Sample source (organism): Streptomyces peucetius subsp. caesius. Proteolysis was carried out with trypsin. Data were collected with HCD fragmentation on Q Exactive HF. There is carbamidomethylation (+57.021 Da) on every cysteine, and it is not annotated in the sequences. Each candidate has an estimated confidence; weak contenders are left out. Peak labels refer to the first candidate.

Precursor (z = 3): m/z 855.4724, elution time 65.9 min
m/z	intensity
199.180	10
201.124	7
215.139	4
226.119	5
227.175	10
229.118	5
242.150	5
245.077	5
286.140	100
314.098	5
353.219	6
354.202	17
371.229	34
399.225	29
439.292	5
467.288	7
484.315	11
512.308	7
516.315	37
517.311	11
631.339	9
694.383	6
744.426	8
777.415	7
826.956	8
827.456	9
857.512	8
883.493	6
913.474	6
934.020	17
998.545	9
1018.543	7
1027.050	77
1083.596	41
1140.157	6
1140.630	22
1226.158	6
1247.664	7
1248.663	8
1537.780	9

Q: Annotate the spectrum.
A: 516.315: y4, 631.339: y5 +D, 744.426: y6 +L, 857.512: y7 +L, 1083.596: y9 +PE, 1140.630: y10 +G, 777.415: y13^2 +RQE, 826.956: y14^2 +V, 883.493: y15^2 +L, 934.020: y16^2 +T, 998.545: y17^2 +E, 1027.050: y18^2 +G, 1226.158: y22^2, 286.140: b3 +LGD, 399.225: b4 +L, 512.308: b5 +L, 1018.543: y18-17^2, 371.229: a4, 484.315: a5, 199.180: int LL-28, 201.124: int DL-28, 215.139: int TL, 227.175: int LL, 229.118: int DL, 827.456: y14^2 iso1

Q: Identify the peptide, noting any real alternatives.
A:
1. LGDLLGETLVRQEGPELLDLVER, firm, 99%

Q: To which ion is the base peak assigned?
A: m/z 286.140, ion b3, the first 3 residues (LGD), charge 1+.

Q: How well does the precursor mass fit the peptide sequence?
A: +3.8 ppm, based on a calculated m/z of 855.4692.